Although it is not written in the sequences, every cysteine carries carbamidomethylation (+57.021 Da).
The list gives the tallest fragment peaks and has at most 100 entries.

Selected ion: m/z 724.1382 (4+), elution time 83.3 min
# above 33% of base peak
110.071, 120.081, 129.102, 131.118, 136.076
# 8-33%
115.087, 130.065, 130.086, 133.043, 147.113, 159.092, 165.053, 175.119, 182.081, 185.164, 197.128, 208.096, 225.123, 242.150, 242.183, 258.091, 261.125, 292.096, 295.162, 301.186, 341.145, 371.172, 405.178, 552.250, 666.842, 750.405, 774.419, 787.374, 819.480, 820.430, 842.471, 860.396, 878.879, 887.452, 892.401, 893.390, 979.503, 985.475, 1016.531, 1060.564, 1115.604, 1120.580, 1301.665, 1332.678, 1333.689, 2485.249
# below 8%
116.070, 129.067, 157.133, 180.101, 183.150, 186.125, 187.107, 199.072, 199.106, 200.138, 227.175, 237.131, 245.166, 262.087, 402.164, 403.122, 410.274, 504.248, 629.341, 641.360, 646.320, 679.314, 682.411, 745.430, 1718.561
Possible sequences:
1) LQGSM[Oxidation]LKPSSLVVVHPLAKPGADPCLY, 90%
Mods: oxidation on M5; Explained intensity: 38%; Bond coverage: 9 of 26; Protein match: Pro-epidermal growth factor (EGF, P01133); Residues: 721-747; Organism: Homo sapiens; Specificity: one end was not made by the enzyme
Interpreted peaks:
imm. H: 110.071
imm. C(cam): 133.043
imm. Y: 136.076
y1: 182.081
b2-NH3: 225.123
b2: 242.150
int(GSM[Oxidation]): 292.096
y2: 295.162
int(PGAD): 341.145
int(PCL): 371.172
int(GSM[Oxidation]L): 405.178
int(PLAK): 410.274
y4: 552.250
b12++: 629.341
b6: 646.320
b7: 774.419
y8: 892.401
y20++: 1060.564
y21-H2O++: 1115.604
y12: 1301.665

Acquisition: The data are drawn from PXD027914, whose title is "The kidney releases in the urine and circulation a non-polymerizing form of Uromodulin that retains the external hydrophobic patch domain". The biological material was derived from Homo sapiens. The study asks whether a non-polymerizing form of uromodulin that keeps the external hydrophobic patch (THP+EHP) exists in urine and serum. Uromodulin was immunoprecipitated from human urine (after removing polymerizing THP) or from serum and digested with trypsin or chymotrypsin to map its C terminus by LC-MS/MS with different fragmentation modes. Sample conditions: material: urine; method: Orbitrap Exploris 480, FAIMS 3 compensation voltages, 180 min gradient. The sample was digested using trypsin. Peptide fragmentation: HCD.